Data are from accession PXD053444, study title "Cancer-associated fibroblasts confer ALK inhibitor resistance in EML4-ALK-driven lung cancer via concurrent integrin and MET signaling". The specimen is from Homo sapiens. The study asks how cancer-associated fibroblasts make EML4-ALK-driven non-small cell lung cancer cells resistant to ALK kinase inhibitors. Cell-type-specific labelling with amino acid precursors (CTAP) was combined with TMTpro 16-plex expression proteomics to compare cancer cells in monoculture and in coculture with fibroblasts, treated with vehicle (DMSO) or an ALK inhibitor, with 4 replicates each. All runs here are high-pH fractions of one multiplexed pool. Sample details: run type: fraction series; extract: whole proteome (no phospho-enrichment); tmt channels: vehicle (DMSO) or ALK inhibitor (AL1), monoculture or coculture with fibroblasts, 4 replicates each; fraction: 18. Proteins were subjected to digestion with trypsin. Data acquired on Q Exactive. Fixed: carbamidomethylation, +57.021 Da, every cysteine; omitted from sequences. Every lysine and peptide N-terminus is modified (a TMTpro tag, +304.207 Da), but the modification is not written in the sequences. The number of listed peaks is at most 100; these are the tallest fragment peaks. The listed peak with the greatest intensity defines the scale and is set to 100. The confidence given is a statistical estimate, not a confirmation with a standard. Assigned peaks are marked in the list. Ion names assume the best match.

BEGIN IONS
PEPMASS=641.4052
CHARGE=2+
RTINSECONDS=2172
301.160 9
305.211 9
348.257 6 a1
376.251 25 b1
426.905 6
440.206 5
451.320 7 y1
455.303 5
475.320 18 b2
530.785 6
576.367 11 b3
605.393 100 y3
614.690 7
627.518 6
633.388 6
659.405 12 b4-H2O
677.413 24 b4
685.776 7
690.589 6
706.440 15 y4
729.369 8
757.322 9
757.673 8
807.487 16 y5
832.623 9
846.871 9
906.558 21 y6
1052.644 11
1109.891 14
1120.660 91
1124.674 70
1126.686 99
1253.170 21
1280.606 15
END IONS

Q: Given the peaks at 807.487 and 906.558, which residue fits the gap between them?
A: The peaks are 99.071 apart, matching valine (V) with residue mass 99.068.

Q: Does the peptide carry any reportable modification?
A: No, nothing to report.

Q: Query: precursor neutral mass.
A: M = (m/z − 1.00728) × 2 = 1280.796 Da.

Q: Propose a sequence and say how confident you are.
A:
#1 AVTTPGK [99%]